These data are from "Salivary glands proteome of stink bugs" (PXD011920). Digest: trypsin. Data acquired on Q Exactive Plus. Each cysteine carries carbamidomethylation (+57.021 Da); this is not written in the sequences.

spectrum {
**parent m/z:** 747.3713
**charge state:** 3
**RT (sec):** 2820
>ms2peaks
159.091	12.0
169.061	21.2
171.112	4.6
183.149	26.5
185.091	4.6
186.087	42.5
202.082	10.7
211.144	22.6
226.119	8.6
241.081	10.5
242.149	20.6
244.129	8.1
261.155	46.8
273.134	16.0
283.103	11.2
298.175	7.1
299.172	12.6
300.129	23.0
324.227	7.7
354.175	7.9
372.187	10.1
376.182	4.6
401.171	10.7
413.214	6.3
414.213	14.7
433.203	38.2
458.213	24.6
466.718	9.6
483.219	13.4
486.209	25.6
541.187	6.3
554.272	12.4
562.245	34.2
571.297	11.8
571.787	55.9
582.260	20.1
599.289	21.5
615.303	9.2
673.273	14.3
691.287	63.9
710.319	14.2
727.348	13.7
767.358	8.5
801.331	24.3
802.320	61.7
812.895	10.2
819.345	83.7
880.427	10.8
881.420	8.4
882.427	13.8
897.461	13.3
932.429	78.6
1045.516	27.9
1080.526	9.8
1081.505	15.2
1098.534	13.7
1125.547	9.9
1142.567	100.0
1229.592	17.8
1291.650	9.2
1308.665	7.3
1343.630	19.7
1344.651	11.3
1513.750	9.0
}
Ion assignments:
261.155 y2 +NK
376.182 y3 +D
433.203 y4 +G
562.245 y5 +E
691.287 y6 +E
819.345 y7 +Q
932.429 y8 +I
466.718 y8(2+)
1045.516 y9 +L
1142.567 y10 +P
571.787 y10(2+)
1229.592 y11 +S
615.303 y11(2+)
1343.630 y12 +N
1513.750 y14 +GL
186.087 b2 +GQ
300.129 b3 +N
486.209 b4 +W
599.289 b5 +L
727.348 b6 +Q
897.461 b8 +GL
1098.534 b10 +NS
1308.665 b12 +PL
244.129 y2-NH3
673.273 y6-H2O
801.331 y7-H2O
802.320 y7-NH3
401.171 y7-H2O(2+)
1125.547 y10-NH3
812.895 y15-NH3(2+)
169.061 b2-NH3
283.103 b3-NH3
582.260 b5-NH3
710.319 b6-NH3
880.427 b8-NH3
1080.526 b10-H2O
1081.505 b10-NH3
1291.650 b12-NH3
458.213 a4
571.297 a5
171.112 GL internal
183.149 PL-CO internal
185.091 SP internal
202.082 NS internal
211.144 PL internal
242.149 LQ internal
298.175 SPL internal
299.172 LQG internal
324.227 PLI internal
372.187 GLNS internal
413.214 QGLN internal
414.213 NWL internal
159.091 immonium W
First choice: GQNWLQGLNSPLIQEEGDNK
Assignment confidence: 99%
Chemical formula: C96H150N28O34 | Calculated monoisotopic mass: 2239.0869 Da | Matched intensity: 91% | Bonds covered: 16 of 19 | Stretches of unproven order: G1-Q2, G7-L8, N19-K20